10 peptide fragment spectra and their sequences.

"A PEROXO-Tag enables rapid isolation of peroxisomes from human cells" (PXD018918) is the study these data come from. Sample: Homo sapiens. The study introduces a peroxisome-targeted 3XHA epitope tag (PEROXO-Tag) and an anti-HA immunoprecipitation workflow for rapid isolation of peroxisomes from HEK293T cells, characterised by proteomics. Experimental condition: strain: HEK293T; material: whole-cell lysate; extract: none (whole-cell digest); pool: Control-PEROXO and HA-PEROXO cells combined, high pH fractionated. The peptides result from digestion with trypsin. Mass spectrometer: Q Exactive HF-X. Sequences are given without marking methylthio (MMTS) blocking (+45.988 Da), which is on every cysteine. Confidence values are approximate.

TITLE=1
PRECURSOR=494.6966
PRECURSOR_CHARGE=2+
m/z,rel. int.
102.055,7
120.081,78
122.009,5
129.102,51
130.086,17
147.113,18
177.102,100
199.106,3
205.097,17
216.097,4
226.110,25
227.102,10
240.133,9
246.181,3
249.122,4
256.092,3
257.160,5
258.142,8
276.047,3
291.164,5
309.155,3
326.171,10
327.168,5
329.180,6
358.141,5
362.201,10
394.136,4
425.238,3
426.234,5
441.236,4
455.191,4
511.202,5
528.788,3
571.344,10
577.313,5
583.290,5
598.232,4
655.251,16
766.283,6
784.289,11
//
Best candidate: GFEGSCSQK - 99%
Annotation: 102.055 = E immonium, 120.081 = F immonium, 129.102 = y1-H2O, 130.086 = y1-NH3, 147.113 = y1, 177.102 = a2, 205.097 = b2, 216.097 = internal-SQ, 257.160 = y2-H2O, 258.142 = y2-NH3, 362.201 = y3, 511.202 = y4, 598.232 = y5, 655.251 = y6, 766.283 = y7-H2O, 784.289 = y7

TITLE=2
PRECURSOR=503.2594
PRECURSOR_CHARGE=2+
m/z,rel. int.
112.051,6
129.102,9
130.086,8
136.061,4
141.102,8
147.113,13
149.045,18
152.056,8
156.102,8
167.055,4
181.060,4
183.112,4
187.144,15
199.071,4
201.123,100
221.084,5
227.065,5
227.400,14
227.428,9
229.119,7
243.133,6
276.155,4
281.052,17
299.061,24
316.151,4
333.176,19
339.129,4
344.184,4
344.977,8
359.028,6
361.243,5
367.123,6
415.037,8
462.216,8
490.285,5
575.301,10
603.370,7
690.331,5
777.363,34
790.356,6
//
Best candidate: EDGTLETLK - 90%
Annotation: 129.102 = y1-H2O, 130.086 = y1-NH3, 147.113 = y1, 227.065 = b2-H2O, 361.243 = y3, 490.285 = y4, 603.370 = y5

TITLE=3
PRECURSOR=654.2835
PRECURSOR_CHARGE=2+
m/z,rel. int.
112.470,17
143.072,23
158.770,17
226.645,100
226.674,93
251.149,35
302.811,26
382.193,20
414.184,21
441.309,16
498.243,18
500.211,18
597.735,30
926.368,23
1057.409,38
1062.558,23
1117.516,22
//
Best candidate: IHMGSCAENTAK - 90%
Annotation: 251.149 = b2, 382.193 = b3, 597.735 = y11++, 926.368 = y9, 1057.409 = y10

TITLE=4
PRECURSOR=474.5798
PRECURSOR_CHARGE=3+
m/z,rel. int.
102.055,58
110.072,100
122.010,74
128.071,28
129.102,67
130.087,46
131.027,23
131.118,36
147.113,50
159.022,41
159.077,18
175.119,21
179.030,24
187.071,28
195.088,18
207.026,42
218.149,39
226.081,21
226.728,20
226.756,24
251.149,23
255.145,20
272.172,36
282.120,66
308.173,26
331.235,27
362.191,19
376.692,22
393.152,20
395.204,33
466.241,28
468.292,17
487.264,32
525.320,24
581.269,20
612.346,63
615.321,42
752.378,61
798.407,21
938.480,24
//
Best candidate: LQNQSVHQSQPR - 99%
Annotation: 110.072 = H immonium, 175.119 = y1, 255.145 = y2-NH3, 272.172 = y2, 376.692 = y6++, 395.204 = b7-H2O++, 466.241 = b4-H2O, 487.264 = y4, 615.321 = y5, 752.378 = y6, 938.480 = y8

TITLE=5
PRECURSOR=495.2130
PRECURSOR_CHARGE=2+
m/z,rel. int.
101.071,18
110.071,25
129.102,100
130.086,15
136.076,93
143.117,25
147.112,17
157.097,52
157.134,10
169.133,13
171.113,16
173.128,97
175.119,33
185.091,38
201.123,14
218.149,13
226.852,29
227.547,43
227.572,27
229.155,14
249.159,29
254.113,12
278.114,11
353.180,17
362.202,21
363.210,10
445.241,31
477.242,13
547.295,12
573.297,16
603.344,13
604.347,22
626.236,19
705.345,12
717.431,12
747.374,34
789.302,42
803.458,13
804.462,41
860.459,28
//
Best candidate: SIYCSSQR - 98%
Annotation: 101.071 = Q immonium, 136.076 = Y immonium, 173.128 = a2, 175.119 = y1, 201.123 = b2, 477.242 = y4, 626.236 = y5, 789.302 = y6

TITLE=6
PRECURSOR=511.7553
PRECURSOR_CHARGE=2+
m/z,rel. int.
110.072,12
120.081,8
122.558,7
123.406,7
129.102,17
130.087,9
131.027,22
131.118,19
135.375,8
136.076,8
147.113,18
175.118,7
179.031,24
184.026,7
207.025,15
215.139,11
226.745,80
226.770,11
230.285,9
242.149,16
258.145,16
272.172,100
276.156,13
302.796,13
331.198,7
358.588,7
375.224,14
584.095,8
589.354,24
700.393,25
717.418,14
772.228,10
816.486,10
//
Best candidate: GCVQTLVEK - 99%
Annotation: 129.102 = y1-H2O, 130.087 = y1-NH3, 147.113 = y1, 179.031 = a2, 207.025 = b2, 258.145 = y2-H2O, 276.156 = y2, 375.224 = y3, 589.354 = y5, 700.393 = y6-NH3, 717.418 = y6, 816.486 = y7

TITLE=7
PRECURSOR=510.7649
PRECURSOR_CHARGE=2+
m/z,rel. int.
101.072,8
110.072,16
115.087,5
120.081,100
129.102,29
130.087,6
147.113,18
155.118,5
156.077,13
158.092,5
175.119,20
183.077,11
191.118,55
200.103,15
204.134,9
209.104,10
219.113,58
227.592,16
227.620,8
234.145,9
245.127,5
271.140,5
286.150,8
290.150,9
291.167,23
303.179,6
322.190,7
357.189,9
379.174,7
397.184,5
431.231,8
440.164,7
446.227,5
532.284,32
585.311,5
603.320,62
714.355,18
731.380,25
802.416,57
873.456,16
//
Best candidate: FAAQATQQR - 99%
Annotation: 101.072 = Q immonium, 120.081 = F immonium, 158.092 = y1-NH3, 175.119 = y1, 191.118 = a2, 200.103 = internal-AQ, 219.113 = b2, 271.140 = internal-AAQ, 286.150 = y2-NH3, 290.150 = b3, 303.179 = y2, 357.189 = y6-H2O++, 532.284 = y4, 585.311 = y5-H2O, 603.320 = y5, 714.355 = y6-NH3, 731.380 = y6, 802.416 = y7, 873.456 = y8

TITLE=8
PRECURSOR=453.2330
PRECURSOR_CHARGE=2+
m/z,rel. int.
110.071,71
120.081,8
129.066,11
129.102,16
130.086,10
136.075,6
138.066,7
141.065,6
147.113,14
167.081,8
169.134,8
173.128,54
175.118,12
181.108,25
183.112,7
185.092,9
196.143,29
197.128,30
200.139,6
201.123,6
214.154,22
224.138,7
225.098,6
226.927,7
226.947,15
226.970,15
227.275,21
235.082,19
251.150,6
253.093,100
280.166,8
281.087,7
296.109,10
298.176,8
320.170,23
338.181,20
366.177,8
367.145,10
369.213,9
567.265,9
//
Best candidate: QLPSLACK - 90%
Annotation: 129.102 = y1-H2O, 130.086 = y1-NH3, 147.113 = y1, 214.154 = a2, 224.138 = b2-H2O, 296.109 = y2, 367.145 = y3, 567.265 = y5

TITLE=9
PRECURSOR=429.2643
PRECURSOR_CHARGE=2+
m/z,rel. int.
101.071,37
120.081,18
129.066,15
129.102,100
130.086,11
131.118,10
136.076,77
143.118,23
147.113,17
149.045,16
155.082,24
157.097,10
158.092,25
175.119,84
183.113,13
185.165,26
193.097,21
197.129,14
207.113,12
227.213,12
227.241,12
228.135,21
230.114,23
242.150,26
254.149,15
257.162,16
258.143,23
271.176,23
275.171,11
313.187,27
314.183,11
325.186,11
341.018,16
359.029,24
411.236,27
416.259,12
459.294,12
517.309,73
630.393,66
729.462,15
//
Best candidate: GAVITQIR - 99%
Annotation: 101.071 = a2, 129.066 = b2, 158.092 = y1-NH3, 175.119 = y1, 228.135 = b3, 271.176 = y2-NH3, 416.259 = y3, 517.309 = y4, 630.393 = y5, 729.462 = y6

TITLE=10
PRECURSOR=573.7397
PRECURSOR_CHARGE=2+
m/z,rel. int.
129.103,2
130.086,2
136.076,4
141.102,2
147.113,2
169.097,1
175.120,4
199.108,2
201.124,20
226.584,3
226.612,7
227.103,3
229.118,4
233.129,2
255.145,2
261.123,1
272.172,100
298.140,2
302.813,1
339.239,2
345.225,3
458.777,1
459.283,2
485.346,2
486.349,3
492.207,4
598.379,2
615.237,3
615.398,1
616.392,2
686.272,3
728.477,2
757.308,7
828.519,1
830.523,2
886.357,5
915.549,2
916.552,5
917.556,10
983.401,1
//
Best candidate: YPEAAACYGR - 90%
Annotation: 136.076 = Y immonium, 175.120 = y1, 233.129 = a2, 261.123 = b2, 492.207 = y9++, 615.237 = y5, 686.272 = y6, 757.308 = y7, 886.357 = y8, 983.401 = y9